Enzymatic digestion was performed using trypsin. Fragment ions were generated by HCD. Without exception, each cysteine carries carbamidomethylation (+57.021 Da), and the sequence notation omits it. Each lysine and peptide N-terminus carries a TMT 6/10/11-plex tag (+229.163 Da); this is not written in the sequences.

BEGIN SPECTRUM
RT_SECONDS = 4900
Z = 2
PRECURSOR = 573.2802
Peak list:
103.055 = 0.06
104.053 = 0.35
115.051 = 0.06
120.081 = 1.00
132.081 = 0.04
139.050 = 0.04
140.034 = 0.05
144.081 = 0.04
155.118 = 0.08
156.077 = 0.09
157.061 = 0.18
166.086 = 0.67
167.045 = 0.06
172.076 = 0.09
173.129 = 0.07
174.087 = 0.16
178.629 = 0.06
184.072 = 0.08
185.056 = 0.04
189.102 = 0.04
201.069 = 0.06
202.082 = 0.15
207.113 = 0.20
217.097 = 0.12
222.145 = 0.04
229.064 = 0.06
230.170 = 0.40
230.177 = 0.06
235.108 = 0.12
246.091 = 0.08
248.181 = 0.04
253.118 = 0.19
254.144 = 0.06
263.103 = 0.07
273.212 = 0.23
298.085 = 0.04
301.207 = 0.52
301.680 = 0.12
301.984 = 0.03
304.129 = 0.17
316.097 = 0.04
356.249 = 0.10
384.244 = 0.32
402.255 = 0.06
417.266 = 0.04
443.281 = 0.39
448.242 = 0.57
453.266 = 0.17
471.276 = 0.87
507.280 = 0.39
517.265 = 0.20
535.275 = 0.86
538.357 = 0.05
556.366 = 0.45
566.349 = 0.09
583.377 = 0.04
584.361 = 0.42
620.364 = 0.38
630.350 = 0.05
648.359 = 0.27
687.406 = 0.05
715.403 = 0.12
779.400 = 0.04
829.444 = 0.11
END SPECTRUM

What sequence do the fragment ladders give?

For the precursor at m/z 573.2802 in charge state 2+, the neutral mass is 1144.546 Da.

b ladder from the N-terminus, baseline proton = 1.007:
b1 301.207: +300.200 = A with the terminal +229.16
b2 448.242: +147.035 = M(+15.99)
b3 535.275: +87.033 = S
b4 648.359: +113.084 = L/I
b5 779.400: +131.041 = M
Delta (MH+ - H2O - last b): 348.14 = a stretch that the mass alone does not identify

That gives AM[+15.9949]SLM(348.14 Da); these steps do not settle the rest. L is written for L/I.

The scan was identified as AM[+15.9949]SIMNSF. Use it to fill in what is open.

The gap of 348.14 is NSF, calculated 348.143.
Peptide mass: 1144.546 Da (calculated).

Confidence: 99%
Matched peaks: [(120.081, "immonium F"), (471.276, "b(3)-CH4SO"), (535.275, "b(3)"), (166.086, "y(1)"), (448.242, "b(2)"), (301.207, "b(1)"), (584.361, "b(4)-CH4SO"), (230.170, "cleaved tag"), (507.280, "a(3)"), (620.364, "a(4)"), (104.053, "immonium M"), (384.244, "b(2)-CH4SO"), (648.359, "b(4)"), (273.212, "a(1)"), (517.265, "b(3)-H2O"), (253.118, "y(2)"), (174.087, "int(NS-CO)"), (202.082, "int(NS)"), (235.108, "y(2)-H2O"), (715.403, "b(5)-CH4SO"), (829.444, "b(6)-CH4SO"), (246.091, "int(MN)"), (184.072, "int(NS-H2O)"), (630.350, "b(4)-H2O"), (779.400, "b(5)")]